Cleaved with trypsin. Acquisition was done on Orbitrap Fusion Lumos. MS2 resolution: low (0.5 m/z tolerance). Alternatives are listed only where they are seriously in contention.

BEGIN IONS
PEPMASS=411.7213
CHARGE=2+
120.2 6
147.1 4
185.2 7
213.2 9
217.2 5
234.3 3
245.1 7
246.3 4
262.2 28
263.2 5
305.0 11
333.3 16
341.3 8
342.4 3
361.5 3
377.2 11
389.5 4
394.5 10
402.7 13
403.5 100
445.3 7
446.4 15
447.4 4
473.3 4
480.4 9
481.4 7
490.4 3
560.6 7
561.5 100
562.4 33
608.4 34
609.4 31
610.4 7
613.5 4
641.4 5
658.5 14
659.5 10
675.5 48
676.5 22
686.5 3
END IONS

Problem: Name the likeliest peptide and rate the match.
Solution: FNDLSVK, probability 99%

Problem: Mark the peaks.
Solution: 561.5: y5, 675.5: y6, 562.4: y5 iso1, 262.2: b2, 676.5: b6, 333.3: y3, 446.4: y4, 658.5: b6-H2O or y6-NH3, 402.7: precursor-H2O^2, 377.2: b3, 245.1: b2-NH3, 473.3: b4-NH3, 147.1: y1, 447.4: y4 iso1, 246.3: y2, 234.3: a2, 490.4: b4

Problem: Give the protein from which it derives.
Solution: Aspartate aminotransferase (SELMODRAFT_83150, D8R1D2), residues 91 to 97 (shared; other genes: 1).

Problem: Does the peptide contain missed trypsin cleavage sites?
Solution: The peptide contains none.